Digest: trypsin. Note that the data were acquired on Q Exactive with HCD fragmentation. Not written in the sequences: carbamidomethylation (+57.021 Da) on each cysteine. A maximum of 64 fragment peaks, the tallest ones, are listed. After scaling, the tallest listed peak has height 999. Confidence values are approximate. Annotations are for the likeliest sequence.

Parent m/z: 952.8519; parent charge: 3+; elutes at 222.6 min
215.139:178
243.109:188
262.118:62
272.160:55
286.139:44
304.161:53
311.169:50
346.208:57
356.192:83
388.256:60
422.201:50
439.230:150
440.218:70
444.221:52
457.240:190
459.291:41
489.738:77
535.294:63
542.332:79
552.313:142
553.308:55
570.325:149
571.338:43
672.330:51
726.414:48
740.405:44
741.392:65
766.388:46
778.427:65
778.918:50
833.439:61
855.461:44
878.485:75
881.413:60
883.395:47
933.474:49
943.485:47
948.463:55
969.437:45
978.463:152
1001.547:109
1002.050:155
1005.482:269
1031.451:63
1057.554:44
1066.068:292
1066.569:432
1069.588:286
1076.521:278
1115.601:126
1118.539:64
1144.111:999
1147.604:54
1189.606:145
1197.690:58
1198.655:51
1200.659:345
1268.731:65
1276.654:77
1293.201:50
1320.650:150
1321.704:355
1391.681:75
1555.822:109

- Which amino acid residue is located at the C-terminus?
  Lysine, written K.

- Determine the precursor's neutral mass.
  2855.534 Da, where the mass equals 3 times (m/z − 1.00728).

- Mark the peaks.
  215.139: b_2, 243.109: internal GGQ, 272.160: b_3, 286.139: internal GVE, 311.169: b_4-H2O, 356.192: internal LGGQ, 388.256: y_4, 439.230: b_5-H2O, 440.218: b_5-NH3, 457.240: b_5, 459.291: y_5, 535.294: y_11²⁺, 542.332: a_6, 552.313: b_6-H2O, 570.325: b_6, 726.414: b_8, 741.392: y_15-NH3²⁺, 778.427: y_16²⁺, 855.461: b_9, 878.485: y_18²⁺, 943.485: y_19-NH3²⁺, 1001.547: y_20²⁺, 1002.050: y_20²⁺ 13C, 1057.554: y_21-NH3²⁺, 1066.068: y_21²⁺, 1066.569: y_21²⁺ 13C, 1069.588: y_11, 1115.601: y_22²⁺, 1144.111: y_23²⁺, 1197.690: y_12, 1200.659: y_24²⁺, 1268.731: y_13, 1293.201: y_26²⁺, 1321.704: y_27²⁺, 1555.822: y_16

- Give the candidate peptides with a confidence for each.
  1. TLGGQIGVEVFSLGTEAKPEEIAAAGLAK (high, 99%)

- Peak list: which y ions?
  y4, y5, y11, y12, y13, y16, y18, y20, y21, y22, y23, y24, y26 and y27.

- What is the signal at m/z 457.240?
  m/z 457.240, ion b_5, the first 5 residues (TLGGQ), charge 1+.

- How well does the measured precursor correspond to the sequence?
  The m/z calculates to 952.8500, so the error is +2.0 ppm.

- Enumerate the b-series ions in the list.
  b2, b3, b5, b6, b8 and b9.